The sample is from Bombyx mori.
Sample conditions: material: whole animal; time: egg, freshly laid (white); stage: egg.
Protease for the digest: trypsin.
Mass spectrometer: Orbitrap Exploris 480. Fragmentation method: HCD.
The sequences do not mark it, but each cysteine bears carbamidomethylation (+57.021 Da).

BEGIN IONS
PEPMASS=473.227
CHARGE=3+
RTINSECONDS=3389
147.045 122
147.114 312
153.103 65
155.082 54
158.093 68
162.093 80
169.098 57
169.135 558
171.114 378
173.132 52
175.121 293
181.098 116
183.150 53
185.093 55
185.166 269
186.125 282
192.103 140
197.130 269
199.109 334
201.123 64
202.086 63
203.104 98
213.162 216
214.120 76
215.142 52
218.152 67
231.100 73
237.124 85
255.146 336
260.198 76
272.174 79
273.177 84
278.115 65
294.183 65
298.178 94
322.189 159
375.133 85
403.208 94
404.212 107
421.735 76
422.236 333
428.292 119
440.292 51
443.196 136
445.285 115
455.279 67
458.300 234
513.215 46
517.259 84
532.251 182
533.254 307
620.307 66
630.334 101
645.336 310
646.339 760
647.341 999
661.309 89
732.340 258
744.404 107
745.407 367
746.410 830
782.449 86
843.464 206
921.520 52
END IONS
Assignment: no peptide assigned